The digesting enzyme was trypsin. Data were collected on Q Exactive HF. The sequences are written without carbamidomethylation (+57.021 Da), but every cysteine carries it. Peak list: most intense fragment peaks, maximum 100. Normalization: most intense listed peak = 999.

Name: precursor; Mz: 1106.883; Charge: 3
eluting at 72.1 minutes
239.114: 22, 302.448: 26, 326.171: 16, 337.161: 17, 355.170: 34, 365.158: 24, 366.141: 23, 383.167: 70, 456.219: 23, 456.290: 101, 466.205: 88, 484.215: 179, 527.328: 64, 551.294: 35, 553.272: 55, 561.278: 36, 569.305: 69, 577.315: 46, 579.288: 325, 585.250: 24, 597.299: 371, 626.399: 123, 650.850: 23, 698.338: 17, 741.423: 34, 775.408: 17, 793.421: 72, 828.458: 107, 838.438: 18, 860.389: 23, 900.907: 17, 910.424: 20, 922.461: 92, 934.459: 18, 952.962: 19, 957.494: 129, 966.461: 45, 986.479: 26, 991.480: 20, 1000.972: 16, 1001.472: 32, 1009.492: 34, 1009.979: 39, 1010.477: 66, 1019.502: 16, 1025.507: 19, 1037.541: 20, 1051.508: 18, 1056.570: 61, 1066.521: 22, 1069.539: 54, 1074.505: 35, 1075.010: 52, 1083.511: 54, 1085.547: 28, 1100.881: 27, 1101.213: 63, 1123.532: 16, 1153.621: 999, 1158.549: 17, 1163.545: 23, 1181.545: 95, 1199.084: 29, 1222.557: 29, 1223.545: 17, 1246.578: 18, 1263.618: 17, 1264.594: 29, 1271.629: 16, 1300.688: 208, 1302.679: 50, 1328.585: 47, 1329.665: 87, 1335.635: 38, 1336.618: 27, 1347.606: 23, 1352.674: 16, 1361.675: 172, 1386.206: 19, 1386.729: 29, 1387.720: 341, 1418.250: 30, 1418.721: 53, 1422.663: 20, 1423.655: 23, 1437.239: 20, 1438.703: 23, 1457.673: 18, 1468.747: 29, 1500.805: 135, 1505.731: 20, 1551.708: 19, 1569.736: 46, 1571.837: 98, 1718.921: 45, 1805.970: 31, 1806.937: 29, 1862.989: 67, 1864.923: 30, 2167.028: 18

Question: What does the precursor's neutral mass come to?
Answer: 3317.627 Da, found by subtracting 1.00728 from the m/z and multiplying the difference by 3.

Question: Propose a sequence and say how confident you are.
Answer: SGTHTLPVESGDM[Oxidation]KGSFALSFPVESDVAPIAR
ID confidence: 0.99

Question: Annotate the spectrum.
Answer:
- y11, 1153.621
- b6, 597.299
- y13, 1387.720
- b6-H2O, 579.288
- y12, 1300.688
- b5, 484.215
- y26 2+, 1361.675
- y14, 1500.805
- y9, 957.494
- y6, 626.399
- y8, 828.458
- y4, 456.290
- y15, 1571.837
- b12, 1181.545
- b9, 922.461
- b5-H2O, 466.205
- y26-CH4SO 2+, 1329.665
- b8, 793.421
- b4, 383.167
- a6, 569.305
- y18, 1862.989
- b20 2+ isotope, 1010.477
- y5, 527.328
- precursor-NH3 3+, 1101.213
- y10, 1056.570
- b21 2+, 1083.511
- y20 2+, 1069.539
- b21-NH3 2+, 1075.010
- b13, 1328.585
- y11 2+, 577.315
- b19 2+, 966.461
- y16, 1718.921
- b20 2+, 1009.979
- b21-H2O 2+, 1074.505
- a4, 355.170
- b10, 1009.492
- y7, 741.423
- b20-NH3 2+, 1001.472
- y28 2+, 1468.747
- y23 2+, 1199.084
- precursor-CH4SO 3+, 1085.547
- precursor-H2O 3+, 1100.881
- internal PVESGD, 585.250
- b4-H2O, 365.158
- b28-NH3 2+, 1423.655
- y12 2+, 650.850
- a5, 456.219
- b12-H2O, 1163.545
- b11, 1066.521
- internal TH, 239.114
- b10-H2O, 991.480
- b8-H2O, 775.408
- y24 2+, 1263.618
- b18-H2O 2+, 900.907
- b20-H2O 2+, 1000.972
- internal PVE, 326.171
- y26-H2O 2+, 1352.674
- b22-NH3 2+, 1123.532

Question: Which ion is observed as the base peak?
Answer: The m/z 1153.621 peak is y11, meaning the last 11 residues (PVESDVAPIAR), charge 1+.

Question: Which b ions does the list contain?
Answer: b4, b5, b6, b8, b9, b10, b11, b12, b13, b19, b20 and b21.

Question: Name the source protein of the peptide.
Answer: Pregnancy zone protein (PZP, P20742), residues 504 to 535.